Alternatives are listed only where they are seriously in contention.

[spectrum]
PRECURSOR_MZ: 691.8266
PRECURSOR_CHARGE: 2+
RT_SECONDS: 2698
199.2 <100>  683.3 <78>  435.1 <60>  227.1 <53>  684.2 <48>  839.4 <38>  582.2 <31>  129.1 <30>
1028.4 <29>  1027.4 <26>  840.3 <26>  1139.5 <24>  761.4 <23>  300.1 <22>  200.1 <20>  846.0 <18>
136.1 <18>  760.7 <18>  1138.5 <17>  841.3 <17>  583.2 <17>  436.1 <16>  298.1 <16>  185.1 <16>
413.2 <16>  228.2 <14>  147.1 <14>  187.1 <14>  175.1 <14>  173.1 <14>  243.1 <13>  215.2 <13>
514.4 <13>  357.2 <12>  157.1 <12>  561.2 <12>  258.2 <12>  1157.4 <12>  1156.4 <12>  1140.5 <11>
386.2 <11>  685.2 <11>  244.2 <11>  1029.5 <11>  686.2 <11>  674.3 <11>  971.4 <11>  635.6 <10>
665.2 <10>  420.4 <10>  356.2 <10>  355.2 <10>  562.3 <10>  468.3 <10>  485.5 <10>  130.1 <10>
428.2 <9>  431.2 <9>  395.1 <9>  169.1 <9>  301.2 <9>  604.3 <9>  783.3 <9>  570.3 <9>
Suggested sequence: ILEGMGVTFHC(+47.98)K
Match confidence: 90%
Modifications: trioxidation on C11
Monoisotopic mass: 1381.6370 Da
Error: +1.2 ppm
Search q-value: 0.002
Protein match: Titin (TTN, Q8WZ42)
Residues: 1302-1313
Protein's organism: Homo sapiens
Neutral mass: 1381.639 Da
Fragment matches: {"129.1": "y(1)-18", "147.1": "y(1)", "199.2": "a(2)", "227.1": "b(2)", "298.1": "y(2)", "356.2": "b(3)", "395.1": "b(4)-18", "413.2": "b(4)", "420.4": "y(7)(2+)", "435.1": "y(3)", "436.1": "y(3)+i", "514.4": "y(9)(2+)", "582.2": "y(4)", "665.2": "y(5)-18", "839.4": "y(7)", "840.3": "y(7)+i", "1027.4": "y(9)", "1139.5": "y(10)-17", "1140.5": "y(10)-17+i", "1156.4": "y(10)"}

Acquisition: The analysed material came from Homo sapiens. The sample: material: skeletal muscle biopsy; clinical group: healthy (no neuromuscular disorder); extract: whole tissue protein lysate, tryptic digest. Proteins were proteolysed with trypsin. Instrument used: Orbitrap Fusion Lumos. Fragmentation used: HCD. The fragment scans are low resolution (about ±0.5 m/z).